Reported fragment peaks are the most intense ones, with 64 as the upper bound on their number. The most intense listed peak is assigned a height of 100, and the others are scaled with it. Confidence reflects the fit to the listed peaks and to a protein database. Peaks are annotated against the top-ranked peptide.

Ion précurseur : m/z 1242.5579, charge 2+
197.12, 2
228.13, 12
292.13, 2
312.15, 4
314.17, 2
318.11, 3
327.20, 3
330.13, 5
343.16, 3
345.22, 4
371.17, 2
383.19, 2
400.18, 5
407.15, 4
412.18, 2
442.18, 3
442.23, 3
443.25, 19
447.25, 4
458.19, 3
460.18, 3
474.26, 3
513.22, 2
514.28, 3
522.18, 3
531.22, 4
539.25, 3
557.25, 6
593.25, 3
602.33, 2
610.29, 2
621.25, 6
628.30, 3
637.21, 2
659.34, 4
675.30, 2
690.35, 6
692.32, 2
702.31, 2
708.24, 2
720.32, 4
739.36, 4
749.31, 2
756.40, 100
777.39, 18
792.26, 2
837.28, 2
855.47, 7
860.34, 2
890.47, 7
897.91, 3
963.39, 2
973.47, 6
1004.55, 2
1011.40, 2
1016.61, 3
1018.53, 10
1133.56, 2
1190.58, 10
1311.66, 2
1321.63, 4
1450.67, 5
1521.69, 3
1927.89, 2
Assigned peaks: b3 at 228.13; internal-EMG at 318.11; b4 at 327.20; internal-VDD at 330.13; y3 at 345.22; internal-DYQ at 407.15; internal-PGGAE at 412.18; b5 at 442.23; y4 at 474.26; internal-DDYQ at 522.18; b6-H2O at 539.25; b6 at 557.25; y6 at 602.33; y7 at 659.34; a7 at 692.32; b7-H2O at 702.31; b7 at 720.32; y8-NH3 at 739.36; y8 at 756.40; y9 at 855.47; b9 at 963.39; y10 at 1018.53; y11 at 1133.56; y12 at 1190.58; y13 at 1321.63; y14 at 1450.67; y15 at 1521.69; y18 at 1927.89
Hits:
#1 GAVVDDYQDAEMGDYVPGGAEAVR (very strong)
Mods: none
Molecular formula: C105H158N28O40S
Calculated mass: 2483.0911 Da
Source protein: Head-tail connector protein (gp30, A9J7B4)
Position in protein: 293-316
Neutral mass: 2483.101 Da
Residues whose order the peaks leave open: G1-V3, Q8-D9, G19-A20, A22-R24

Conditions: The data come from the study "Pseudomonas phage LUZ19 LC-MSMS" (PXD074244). Origin (species): Pseudomonas phage LUZ19. Peptides were generated by digestion with trypsin. The mass spectrometer was impact II.